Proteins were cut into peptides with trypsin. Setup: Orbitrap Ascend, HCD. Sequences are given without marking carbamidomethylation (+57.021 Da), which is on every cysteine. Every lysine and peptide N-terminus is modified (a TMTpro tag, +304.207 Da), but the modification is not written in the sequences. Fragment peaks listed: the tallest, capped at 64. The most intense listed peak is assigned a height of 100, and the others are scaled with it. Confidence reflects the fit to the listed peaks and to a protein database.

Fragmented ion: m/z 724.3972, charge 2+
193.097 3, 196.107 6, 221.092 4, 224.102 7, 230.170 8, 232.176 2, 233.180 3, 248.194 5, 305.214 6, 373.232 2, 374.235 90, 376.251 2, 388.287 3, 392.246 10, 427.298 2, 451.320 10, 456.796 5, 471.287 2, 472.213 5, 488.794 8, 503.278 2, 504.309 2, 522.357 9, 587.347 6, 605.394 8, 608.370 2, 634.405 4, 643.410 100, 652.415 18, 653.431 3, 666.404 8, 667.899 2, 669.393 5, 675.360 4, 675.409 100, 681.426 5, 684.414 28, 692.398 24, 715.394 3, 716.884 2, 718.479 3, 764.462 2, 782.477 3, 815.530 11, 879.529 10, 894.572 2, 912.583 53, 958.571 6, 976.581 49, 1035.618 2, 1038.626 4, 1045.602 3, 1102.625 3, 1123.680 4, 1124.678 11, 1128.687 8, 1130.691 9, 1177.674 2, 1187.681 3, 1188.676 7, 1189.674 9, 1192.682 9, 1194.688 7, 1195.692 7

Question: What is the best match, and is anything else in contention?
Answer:
  S[Phospho]PPLM[Oxidation]AK	0.99

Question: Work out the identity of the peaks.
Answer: cleaved tag 305.214; y1 451.320; y6-CH4SO++ 456.796; b2-H3PO4 471.287; b1 472.213; y6++ 488.794; y2 522.357; y3-CH4SO 605.394; y3 669.393; prec-H3PO4++ 675.409; b4-H3PO4 681.426; prec-CH4SO++ 692.398; prec-H2O++ 715.394; y4-CH4SO 718.479; y4-H2O 764.462; y4 782.477; y5-CH4SO 815.530; y5 879.529; y6-CH4SO 912.583; y6 976.581

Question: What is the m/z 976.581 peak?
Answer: m/z 976.581 is y6: the last 6 residues (PPLMAK), charge 1+.

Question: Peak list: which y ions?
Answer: y1, y2, y3, y4, y5 and y6.